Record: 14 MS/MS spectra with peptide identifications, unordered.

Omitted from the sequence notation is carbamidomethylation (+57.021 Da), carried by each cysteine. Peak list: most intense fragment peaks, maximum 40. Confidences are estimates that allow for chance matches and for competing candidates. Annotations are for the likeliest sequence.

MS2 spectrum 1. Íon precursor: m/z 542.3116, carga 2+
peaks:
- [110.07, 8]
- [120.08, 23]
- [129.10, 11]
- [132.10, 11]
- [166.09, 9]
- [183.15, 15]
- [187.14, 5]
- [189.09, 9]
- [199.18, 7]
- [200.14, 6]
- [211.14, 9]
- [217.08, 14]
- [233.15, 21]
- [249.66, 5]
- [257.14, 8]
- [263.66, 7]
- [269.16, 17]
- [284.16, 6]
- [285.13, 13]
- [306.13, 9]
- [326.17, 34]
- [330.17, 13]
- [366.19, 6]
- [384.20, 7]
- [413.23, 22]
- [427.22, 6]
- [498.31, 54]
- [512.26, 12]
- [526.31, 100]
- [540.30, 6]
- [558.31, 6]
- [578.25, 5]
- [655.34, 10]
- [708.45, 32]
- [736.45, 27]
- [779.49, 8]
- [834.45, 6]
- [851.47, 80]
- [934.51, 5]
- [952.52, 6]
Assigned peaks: y1 at 132.10; int(LP-CO) at 183.15; int(DT-CO) at 189.09; int(LP) at 211.14; int(DT) at 217.08; y2 at 233.15; b5^2 at 263.66; int(PLD) at 326.17; y3-H2O at 330.17; b4 at 413.23; int(PLDT) at 427.22; a5 at 498.31; b5 at 526.31; y5-H2O at 540.30; y5 at 558.31; a7 at 708.45; b7 at 736.45; b8-NH3 at 834.45; b8 at 851.47; b9-H2O at 934.51; b9 at 952.52
Possible peptides:
1. RAQGLPLDTL (confident, 99%)

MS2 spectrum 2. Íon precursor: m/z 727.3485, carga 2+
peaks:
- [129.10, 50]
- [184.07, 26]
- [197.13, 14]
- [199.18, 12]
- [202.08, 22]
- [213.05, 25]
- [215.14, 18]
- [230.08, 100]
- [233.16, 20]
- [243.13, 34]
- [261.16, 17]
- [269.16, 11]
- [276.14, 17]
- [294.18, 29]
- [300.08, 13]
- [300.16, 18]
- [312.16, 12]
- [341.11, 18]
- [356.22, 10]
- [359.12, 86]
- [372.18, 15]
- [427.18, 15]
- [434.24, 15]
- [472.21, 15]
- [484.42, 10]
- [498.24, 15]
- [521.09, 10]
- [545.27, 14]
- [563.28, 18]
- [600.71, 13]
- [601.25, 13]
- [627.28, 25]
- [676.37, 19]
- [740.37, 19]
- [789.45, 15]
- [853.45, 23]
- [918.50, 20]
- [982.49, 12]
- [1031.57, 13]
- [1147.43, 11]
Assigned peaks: a2 at 202.08; b2-NH3 at 213.05; int(EL-CO) at 215.14; b2 at 230.08; int(EL) at 243.13; int(M(ox)K) at 276.14; y2 at 294.18; int(IEG) at 300.16; b3-H2O at 341.11; int(LEL) at 356.22; b3 at 359.12; int(ELE) at 372.18; y4-CH4SO at 434.24; b4 at 472.21; y4 at 498.24; y5-CH4SO at 563.28; b5 at 601.25; y5 at 627.28; y6-CH4SO at 676.37; y6 at 740.37; y7-CH4SO at 789.45; y7 at 853.45; y8-CH4SO at 918.50; y8 at 982.49; y9-CH4SO at 1031.57
Possible peptides:
1. NDELELIEGM(ox)KF (confident, 99%)

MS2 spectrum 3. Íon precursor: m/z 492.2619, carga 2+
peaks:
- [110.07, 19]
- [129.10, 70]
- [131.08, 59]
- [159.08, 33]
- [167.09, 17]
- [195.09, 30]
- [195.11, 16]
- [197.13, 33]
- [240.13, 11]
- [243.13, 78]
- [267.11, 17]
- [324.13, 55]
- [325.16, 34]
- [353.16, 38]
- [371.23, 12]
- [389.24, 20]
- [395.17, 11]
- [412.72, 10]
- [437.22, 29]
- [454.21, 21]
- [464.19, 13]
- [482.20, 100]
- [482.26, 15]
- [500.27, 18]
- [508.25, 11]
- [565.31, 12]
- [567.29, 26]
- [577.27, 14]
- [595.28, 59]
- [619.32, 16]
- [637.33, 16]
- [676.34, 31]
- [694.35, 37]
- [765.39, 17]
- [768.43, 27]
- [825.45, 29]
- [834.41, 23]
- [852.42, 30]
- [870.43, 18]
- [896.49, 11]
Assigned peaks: immonium H at 110.07; a2 at 131.08; b2 at 159.08; int(GH-CO) at 167.09; int(GH) at 195.09; y2-H2O at 243.13; int(HE) at 267.11; int(GHE) at 324.13; a4 at 325.16; b4 at 353.16; y3-H2O at 371.23; y3 at 389.24; int(AGHE) at 395.17; int(GHEL) at 437.22; a5 at 454.21; b5-H2O at 464.19; b5 at 482.20; int(ELKE) at 500.27; a6 at 567.29; b6-H2O at 577.27; b6 at 595.28; y6 at 768.43; y7 at 825.45; b8-H2O at 834.41; b8 at 852.42; y8 at 896.49
Possible peptides:
1. SAGHELKEL (confident, 99%)

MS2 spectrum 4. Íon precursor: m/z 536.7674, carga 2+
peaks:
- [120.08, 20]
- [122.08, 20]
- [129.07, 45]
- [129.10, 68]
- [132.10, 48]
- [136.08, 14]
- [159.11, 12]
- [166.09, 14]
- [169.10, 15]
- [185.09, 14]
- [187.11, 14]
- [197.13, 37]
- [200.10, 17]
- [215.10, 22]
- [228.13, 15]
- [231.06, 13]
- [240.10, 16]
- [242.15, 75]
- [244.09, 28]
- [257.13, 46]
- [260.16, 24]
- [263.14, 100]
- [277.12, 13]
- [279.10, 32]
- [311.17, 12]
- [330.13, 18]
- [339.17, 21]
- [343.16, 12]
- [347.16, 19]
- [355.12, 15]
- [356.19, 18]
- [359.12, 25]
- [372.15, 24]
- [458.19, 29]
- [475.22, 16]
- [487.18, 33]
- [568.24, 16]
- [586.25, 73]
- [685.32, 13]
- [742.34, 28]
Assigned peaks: y1 at 132.10; a2 at 187.11; b2 at 215.10; int(VGA) at 228.13; y2-H2O at 242.15; int(GAQ) at 257.13; y2 at 260.16; b3 at 330.13; int(QQV) at 356.19; int(DDQ) at 359.12; int(DQQ) at 372.15; b4 at 458.19; int(DDQQ) at 487.18; b5-H2O at 568.24; b5 at 586.25; b6 at 685.32; b7 at 742.34
Possible peptides:
1. VDDQQVGAQL (confident, 99%)

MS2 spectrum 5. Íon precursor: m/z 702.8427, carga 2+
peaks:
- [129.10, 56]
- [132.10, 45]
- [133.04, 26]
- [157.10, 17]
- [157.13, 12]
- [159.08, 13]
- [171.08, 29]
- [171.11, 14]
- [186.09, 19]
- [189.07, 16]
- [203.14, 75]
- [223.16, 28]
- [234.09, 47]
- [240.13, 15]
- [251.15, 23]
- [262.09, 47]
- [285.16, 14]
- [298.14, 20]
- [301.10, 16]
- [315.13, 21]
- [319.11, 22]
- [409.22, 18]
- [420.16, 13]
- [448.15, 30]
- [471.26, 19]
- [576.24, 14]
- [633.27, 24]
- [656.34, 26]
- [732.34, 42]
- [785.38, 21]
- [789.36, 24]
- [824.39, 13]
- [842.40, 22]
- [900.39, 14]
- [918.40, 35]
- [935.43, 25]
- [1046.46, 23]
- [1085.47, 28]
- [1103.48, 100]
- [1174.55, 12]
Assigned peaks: int(GV-CO) at 129.10; y1 at 132.10; a1 at 133.04; int(GV) at 157.10; int(TG) at 159.08; int(VA) at 171.11; int(QG) at 186.09; y2 at 203.14; a2 at 234.09; b2 at 262.09; int(QGV) at 285.16; b3-H2O at 301.10; int(GEQ) at 315.13; b3 at 319.11; a4 at 420.16; b4 at 448.15; b5 at 576.24; b6 at 633.27; b7 at 732.34; b8 at 789.36; b9-H2O at 900.39; b9 at 918.40; b10 at 1046.46; b11-H2O at 1085.47; b11 at 1103.48
Possible peptides:
1. CTGEKGVGEQGVAL (confident, 99%)

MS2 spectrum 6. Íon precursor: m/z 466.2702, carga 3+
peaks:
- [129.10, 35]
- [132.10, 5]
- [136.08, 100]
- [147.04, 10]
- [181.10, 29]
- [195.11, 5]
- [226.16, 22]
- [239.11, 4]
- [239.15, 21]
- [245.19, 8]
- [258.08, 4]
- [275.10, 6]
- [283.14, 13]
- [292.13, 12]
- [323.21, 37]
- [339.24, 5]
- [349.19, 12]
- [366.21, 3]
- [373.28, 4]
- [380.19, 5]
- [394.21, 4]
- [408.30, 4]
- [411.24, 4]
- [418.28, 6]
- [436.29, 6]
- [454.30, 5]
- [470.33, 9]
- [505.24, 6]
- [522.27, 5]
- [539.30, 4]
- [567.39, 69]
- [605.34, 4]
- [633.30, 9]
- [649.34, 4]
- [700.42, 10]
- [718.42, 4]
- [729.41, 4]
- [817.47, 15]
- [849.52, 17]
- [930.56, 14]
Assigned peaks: y1 at 132.10; immonium Y at 136.08; int(PP) at 195.11; int(KP) at 226.16; y2 at 245.19; b2-NH3 at 275.10; int(PGQ) at 283.14; b2 at 292.13; int(PPK) at 323.21; int(PKL) at 339.24; y3 at 373.28; int(PGQP) at 380.19; int(QKPG) at 411.24; int(PPKL) at 436.29; y4 at 470.33; y5 at 567.39; int(PGQPPK) at 605.34; y8 at 849.52
Possible peptides:
1. YQQKPGQPPKLL (confident, 99%)

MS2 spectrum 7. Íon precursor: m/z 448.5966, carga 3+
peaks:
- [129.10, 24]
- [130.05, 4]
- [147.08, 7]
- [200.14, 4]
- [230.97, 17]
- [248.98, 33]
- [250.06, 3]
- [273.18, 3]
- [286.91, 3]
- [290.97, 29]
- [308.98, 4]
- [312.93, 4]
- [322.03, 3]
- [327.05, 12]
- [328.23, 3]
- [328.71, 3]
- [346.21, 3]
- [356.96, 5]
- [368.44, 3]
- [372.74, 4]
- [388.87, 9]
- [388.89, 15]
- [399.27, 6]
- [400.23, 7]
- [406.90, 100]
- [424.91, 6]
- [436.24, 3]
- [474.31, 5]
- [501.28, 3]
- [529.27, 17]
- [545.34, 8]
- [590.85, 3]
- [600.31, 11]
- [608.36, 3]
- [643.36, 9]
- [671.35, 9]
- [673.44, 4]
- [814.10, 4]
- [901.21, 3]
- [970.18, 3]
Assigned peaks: y1-NH3 at 130.05; y1 at 147.08; y5^2 at 273.18; int(KAK) at 328.23; y6-NH3^2 at 328.71; y3 at 346.21; y7^2 at 372.74; int(AKAK) at 399.27; b4 at 400.23; y4 at 474.31; a5 at 501.28; b5 at 529.27; y5 at 545.34; b6 at 600.31; a7 at 643.36; b7 at 671.35; y6 at 673.44
Possible peptides:
1. RSGVEAAKAKKAQ (confident, 99%)

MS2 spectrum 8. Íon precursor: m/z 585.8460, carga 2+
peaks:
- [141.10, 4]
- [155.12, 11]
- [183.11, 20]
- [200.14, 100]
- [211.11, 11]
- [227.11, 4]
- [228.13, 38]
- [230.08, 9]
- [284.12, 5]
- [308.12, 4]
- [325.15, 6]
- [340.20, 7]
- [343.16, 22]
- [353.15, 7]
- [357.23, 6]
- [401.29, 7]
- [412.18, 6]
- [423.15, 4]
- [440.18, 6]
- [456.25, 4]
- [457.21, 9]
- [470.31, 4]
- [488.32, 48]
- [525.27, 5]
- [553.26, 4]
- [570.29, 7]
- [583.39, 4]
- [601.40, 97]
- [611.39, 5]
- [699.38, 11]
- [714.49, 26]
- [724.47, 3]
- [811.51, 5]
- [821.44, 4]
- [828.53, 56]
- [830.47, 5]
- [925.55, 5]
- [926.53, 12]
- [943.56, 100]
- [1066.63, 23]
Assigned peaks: a2 at 200.14; b2-NH3 at 211.11; b2 at 228.13; int(DN) at 230.08; b3-H2O at 325.15; b3 at 343.16; int(ISR) at 357.23; y3 at 401.29; b4-NH3 at 440.18; int(LDNI) at 456.25; b4 at 457.21; y4-H2O at 470.31; y4 at 488.32; b5-NH3 at 553.26; b5 at 570.29; y5-H2O at 583.39; y5 at 601.40; y6 at 714.49; y7-NH3 at 811.51; y7 at 828.53; y8-H2O at 925.55; y8-NH3 at 926.53; y8 at 943.56
Possible peptides:
1. NLDNIISRLL (confident, 99%)

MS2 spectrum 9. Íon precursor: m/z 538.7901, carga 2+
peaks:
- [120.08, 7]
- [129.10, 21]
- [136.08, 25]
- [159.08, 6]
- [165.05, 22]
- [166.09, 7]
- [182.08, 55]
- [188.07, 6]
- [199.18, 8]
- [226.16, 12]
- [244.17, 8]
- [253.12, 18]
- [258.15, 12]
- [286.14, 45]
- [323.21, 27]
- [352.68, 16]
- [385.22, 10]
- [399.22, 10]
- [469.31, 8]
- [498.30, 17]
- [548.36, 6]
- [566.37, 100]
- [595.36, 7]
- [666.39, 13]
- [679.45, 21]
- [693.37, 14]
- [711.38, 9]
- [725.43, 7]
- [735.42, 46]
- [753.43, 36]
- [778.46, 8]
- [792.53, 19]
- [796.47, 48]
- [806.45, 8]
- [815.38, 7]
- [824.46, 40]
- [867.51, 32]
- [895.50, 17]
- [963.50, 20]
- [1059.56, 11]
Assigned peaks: immonium Y at 136.08; y1 at 182.08; y2 at 253.12; b3 at 385.22; b4 at 498.30; b5 at 595.36; b6 at 666.39; a7 at 725.43; b7-H2O at 735.42; b7 at 753.43; a8 at 796.47; b8-H2O at 806.45; b8 at 824.46; a9 at 867.51; b9 at 895.50
Possible peptides:
1. LRDIPASAAY (confident, 99%)

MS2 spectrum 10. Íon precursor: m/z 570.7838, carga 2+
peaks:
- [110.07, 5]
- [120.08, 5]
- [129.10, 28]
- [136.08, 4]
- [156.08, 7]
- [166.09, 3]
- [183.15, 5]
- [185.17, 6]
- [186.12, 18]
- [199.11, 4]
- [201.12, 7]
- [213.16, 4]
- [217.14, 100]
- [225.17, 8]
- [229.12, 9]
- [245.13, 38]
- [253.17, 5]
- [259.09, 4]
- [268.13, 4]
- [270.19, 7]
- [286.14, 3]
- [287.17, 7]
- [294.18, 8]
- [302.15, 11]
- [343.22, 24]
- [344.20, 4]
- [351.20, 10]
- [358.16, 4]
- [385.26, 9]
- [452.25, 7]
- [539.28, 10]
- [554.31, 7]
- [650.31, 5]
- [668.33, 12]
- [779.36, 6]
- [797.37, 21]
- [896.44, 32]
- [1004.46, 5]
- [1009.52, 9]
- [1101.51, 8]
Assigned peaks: immonium F at 120.08; y1 at 166.09; int(LV-CO) at 185.17; int(GK) at 186.12; int(VE-CO) at 201.12; int(LV) at 213.16; a2 at 217.14; int(VE) at 229.12; b2 at 245.13; int(EE) at 259.09; int(TGK) at 287.17; y2 at 294.18; b3 at 344.20; y3 at 351.20; int(VEE) at 358.16; y4 at 452.25; y5 at 539.28; y6-H2O at 650.31; y6 at 668.33; y7-H2O at 779.36; y7 at 797.37; y8 at 896.44; y9 at 1009.52
Possible peptides:
1. MLVEESTGKF (confident, 99%)

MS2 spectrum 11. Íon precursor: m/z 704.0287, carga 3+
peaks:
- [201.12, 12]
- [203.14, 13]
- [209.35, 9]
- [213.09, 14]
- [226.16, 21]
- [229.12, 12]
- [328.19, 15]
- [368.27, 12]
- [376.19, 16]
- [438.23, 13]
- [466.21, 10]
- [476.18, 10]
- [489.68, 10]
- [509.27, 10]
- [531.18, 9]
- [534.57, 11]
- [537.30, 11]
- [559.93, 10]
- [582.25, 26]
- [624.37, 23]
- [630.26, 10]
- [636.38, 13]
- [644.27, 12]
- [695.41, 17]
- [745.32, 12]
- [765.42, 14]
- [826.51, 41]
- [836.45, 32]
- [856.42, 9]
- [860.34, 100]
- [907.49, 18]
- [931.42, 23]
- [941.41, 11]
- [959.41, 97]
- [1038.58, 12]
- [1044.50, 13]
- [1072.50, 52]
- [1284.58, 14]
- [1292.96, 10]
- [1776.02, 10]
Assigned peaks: int(VE-CO) at 201.12; y2 at 203.14; int(PD) at 213.09; int(PK) at 226.16; int(VE) at 229.12; int(DVI) at 328.19; int(PDPK) at 438.23; int(HDYD) at 531.18; int(PDPKV) at 537.30; b5 at 582.25; int(PKVVEA) at 624.37; int(PDPKVV) at 636.38; b6 at 745.32; y8 at 826.51; b7 at 860.34; a8 at 931.42; b8-H2O at 941.41; b8 at 959.41; y10 at 1038.58; a9 at 1044.50; b9 at 1072.50; b11 at 1284.58
Possible peptides:
1. SELHDYDVIPDPKVVEAAL (probable, 90%)

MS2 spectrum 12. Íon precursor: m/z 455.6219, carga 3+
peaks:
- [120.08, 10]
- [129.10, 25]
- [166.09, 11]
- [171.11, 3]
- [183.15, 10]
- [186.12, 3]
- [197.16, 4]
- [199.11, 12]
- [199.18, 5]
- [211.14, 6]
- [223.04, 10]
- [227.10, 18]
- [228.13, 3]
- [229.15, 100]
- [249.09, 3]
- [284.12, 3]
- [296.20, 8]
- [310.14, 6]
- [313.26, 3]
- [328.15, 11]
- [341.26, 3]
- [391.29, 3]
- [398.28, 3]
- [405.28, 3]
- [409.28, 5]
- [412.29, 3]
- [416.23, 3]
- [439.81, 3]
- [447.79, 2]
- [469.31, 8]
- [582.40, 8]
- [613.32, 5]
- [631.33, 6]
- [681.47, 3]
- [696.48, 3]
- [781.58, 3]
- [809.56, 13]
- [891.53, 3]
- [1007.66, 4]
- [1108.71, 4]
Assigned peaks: b2-NH3 at 211.14; y2 at 229.15; int(PET-H2O) at 310.14; a3 at 313.26; int(PET) at 328.15; b3 at 341.26; b4 at 398.28; b8^2 at 405.28; int(KGLL) at 412.29; b7 at 696.48; b8 at 809.56
Possible peptides:
1. KVLGKGLLPETPL (probable, 90%)

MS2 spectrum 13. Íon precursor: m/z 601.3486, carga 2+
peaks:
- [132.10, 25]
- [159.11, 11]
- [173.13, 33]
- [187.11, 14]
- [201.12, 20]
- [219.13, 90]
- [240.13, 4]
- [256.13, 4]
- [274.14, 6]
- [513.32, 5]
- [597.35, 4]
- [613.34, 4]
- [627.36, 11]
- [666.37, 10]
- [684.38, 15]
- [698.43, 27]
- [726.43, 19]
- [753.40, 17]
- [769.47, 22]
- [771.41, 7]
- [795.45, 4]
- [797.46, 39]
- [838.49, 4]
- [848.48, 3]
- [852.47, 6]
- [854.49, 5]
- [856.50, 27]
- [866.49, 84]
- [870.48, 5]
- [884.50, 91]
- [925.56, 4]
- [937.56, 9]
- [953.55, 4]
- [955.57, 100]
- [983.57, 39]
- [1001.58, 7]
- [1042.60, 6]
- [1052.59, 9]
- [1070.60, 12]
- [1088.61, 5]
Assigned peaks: y1 at 132.10; int(SV-CO) at 159.11; a2 at 173.13; int(SV) at 187.11; b2 at 201.12; y2 at 219.13; b3-H2O at 240.13; int(SVS-H2O) at 256.13; int(SVS) at 274.14; b5 at 513.32; b6 at 627.36; a7 at 698.43; b7 at 726.43; a8 at 769.47; b8 at 797.46; a9 at 856.50; b9-H2O at 866.49; b9 at 884.50; a10 at 955.57; b10 at 983.57; y10 at 1001.58; a11 at 1042.60; b11-H2O at 1052.59; b11 at 1070.60; y11 at 1088.61
Possible peptides:
1. LSGVRNVASVSL (confident, 99%)

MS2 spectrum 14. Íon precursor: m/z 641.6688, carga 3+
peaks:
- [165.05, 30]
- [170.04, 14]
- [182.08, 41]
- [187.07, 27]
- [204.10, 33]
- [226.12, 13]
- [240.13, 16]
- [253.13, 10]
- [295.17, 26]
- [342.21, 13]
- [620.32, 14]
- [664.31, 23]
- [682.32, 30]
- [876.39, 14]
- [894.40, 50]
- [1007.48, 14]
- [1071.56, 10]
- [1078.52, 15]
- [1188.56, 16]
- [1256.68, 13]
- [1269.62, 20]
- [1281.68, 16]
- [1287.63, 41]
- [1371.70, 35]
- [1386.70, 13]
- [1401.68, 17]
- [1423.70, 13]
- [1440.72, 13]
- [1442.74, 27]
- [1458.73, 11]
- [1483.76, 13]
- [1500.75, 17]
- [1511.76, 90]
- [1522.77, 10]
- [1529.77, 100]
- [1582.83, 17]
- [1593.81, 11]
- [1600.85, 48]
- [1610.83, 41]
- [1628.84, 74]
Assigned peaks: y1 at 182.08; int(AD) at 187.07; b2-NH3 at 226.12; y2 at 295.17; b3 at 342.21; b12 at 1256.68; b13 at 1371.70; b14 at 1442.74; b15-H2O at 1511.76; b15 at 1529.77; a16 at 1600.85; b16-H2O at 1610.83; b16 at 1628.84
Possible peptides:
1. KNVSEARNKTGADASVIY (probable, 90%)

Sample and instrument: The sample material stems from Caenorhabditis elegans. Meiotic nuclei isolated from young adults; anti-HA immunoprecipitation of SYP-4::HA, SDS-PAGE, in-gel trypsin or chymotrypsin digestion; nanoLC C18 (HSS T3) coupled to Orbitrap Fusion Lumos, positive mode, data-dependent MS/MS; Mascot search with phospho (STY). The enzyme used for digestion was chymotrypsin.